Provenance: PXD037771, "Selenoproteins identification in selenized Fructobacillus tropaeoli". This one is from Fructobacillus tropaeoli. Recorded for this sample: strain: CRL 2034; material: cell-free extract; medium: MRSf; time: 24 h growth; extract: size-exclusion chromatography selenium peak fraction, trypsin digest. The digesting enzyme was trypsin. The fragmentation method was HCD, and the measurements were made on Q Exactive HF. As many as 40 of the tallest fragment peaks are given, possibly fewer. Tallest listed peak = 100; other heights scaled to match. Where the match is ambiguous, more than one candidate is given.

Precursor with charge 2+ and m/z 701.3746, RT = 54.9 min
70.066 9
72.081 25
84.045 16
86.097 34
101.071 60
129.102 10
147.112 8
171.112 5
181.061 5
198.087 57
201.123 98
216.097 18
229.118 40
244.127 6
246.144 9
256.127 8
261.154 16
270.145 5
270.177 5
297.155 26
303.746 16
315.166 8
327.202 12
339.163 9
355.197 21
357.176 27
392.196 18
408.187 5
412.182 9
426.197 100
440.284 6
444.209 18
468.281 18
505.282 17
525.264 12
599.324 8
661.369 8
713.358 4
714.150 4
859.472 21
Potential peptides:
1) DIQSVPTGVLMNK | 0.99
Mods: none | Molecular formula: C60H104N16O20S | Monoisotopic mass: 1400.7334 Da | Precursor error: +0.9 ppm | Intensity explained: 89% | Backbone bonds with an ion: 9 of 12 | From protein: Amino acid ABC transporter substrate-binding protein (FTRO_0041350, A0A3F3H1B6) | Organism: Fructobacillus tropaeoli
Peak identities:
70.066 9 immonium P
72.081 25 immonium V
84.045 16 immonium Q-NH3
86.097 34 immonium L/I
101.071 60 immonium Q
129.102 10 y1-H2O
147.112 8 y1
171.112 5 ?
181.061 5 ?
198.087 57 int. QS-H2O
201.123 98 a2
216.097 18 int. QS
229.118 40 b2
244.127 6 y2-NH3
246.144 9 ?
256.127 8 int. PTG
261.154 16 y2
270.145 5 ?
270.177 5 ?
297.155 26 int. QSV-H2O
303.746 16 ?
315.166 8 int. QSV
327.202 12 ?
339.163 9 b3-H2O
355.197 21 int. VPTG
357.176 27 b3
392.196 18 y3
408.187 5 ?
412.182 9 ?
426.197 100 b4-H2O
440.284 6 ?
444.209 18 b4
468.281 18 int. PTGVL
505.282 17 y4
525.264 12 b5-H2O
599.324 8 int. PTGVLM
661.369 8 y6
713.358 4 ?
714.150 4 ?
859.472 21 y8